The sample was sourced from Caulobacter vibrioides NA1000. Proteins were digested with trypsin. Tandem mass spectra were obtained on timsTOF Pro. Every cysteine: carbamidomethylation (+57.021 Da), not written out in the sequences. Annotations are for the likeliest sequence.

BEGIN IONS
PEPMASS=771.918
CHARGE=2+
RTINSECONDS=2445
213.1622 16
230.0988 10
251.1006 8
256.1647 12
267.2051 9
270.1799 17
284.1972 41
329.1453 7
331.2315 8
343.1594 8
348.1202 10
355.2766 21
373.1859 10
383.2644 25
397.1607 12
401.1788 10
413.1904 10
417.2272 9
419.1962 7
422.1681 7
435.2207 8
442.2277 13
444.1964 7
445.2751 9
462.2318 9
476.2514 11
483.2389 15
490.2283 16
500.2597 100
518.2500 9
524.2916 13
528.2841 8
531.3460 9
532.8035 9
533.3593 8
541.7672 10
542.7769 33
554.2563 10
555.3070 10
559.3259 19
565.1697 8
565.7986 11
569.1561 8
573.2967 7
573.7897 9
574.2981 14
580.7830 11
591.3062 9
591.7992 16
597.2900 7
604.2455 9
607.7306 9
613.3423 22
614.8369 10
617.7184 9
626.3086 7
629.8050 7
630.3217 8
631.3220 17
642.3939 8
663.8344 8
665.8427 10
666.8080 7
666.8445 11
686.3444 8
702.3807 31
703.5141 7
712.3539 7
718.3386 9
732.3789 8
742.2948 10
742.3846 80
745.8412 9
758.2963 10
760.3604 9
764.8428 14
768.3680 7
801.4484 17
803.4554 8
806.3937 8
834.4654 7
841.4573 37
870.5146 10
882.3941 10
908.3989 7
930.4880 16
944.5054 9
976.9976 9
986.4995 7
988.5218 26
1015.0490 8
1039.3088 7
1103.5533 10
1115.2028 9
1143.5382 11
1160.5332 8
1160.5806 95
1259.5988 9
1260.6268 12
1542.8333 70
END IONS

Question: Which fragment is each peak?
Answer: 500.2597 y5; 613.3423 y6 +L; 742.3846 y7 +E; 841.4573 y8 +V; 988.5218 y9 +F; 1103.5533 y10 +D; 1160.5806 y11 +G; 580.7830 y11(2+); 630.3217 y12(2+) +V; 665.8427 y13(2+) +A; 213.1622 b2 +LV; 284.1972 b3 +A; 383.2644 b4 +V; 555.3070 b6 +GD; 702.3807 b7 +F; 801.4484 b8 +V; 930.4880 b9 +E; 483.2389 y5-NH3; 1143.5382 y11-NH3; 1542.8333 precursor; 270.1799 internal VAV; 343.1594 internal AVGD; 419.1962 internal VGDF

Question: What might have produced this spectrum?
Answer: LVAVGDFVELPNGGR (prob. 99%)

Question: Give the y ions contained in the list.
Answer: y5, y6, y7, y8, y9, y10, y11, y12 and y13.